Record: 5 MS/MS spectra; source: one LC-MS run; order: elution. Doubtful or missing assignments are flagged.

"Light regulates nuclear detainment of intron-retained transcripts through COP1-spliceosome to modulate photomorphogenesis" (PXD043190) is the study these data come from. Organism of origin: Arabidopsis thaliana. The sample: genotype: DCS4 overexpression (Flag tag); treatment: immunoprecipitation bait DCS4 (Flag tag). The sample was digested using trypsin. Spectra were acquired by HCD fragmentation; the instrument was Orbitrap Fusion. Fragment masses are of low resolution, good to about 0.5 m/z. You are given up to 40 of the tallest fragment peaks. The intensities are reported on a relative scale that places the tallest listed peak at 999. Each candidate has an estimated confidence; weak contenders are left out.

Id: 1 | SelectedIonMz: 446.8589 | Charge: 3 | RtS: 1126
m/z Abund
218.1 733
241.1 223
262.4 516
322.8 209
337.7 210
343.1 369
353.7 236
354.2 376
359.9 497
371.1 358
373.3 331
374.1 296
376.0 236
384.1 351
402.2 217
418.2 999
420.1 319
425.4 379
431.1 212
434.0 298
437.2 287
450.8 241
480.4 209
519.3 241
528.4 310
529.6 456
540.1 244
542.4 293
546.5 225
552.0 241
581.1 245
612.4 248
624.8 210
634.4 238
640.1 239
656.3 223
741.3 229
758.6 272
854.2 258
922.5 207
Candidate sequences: no confident match
Precursor neutral mass: 1337.555 Da

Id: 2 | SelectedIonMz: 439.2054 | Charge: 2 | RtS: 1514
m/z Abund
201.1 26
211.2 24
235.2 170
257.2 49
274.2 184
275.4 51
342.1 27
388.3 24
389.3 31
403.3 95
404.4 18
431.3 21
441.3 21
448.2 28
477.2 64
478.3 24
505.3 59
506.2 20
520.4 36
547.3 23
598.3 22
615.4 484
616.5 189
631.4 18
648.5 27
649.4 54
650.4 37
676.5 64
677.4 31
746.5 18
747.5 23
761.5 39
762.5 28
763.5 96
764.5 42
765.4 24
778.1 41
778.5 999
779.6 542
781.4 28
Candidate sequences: no reliable match
Precursor neutral mass: 876.396 Da

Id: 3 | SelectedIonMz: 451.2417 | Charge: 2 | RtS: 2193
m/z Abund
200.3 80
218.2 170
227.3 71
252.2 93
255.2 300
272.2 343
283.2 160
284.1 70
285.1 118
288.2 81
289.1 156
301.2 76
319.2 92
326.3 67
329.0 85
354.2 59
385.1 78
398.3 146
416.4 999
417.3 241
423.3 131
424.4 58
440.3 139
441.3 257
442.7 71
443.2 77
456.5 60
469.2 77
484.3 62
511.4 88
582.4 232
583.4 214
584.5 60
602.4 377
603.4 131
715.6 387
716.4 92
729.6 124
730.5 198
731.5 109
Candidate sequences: {"WLADPTAK": 0.85, "none of these": 0.15}
Monoisotopic mass: 900.4705 Da; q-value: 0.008; Precursor neutral mass: 900.469 Da
Explained peaks: 218.2 -> y2, 272.2 -> a2, 301.2 -> y3-H2O, 319.2 -> y3, 398.3 -> y4-H2O, 416.4 -> y4, 417.3 -> y4 isotope, 602.4 -> y6, 603.4 -> y6 isotope, 715.6 -> y7, 716.4 -> y7 isotope

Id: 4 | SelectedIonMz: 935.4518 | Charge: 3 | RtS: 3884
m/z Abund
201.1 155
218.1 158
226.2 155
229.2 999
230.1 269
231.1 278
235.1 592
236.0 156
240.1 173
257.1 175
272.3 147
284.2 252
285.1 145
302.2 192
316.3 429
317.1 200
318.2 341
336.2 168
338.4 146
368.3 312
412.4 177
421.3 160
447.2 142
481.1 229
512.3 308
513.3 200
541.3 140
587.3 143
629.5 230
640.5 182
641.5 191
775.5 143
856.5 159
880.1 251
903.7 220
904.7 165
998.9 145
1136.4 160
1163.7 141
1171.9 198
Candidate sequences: none found
Precursor neutral mass: 2803.334 Da

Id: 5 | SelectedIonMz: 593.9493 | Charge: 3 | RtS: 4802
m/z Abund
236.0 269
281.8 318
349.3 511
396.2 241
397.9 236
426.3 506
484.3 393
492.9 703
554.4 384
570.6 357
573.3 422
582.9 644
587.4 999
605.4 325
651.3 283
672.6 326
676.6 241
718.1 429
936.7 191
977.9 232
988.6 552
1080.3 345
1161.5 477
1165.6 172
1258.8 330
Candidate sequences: none found
Precursor neutral mass: 1778.826 Da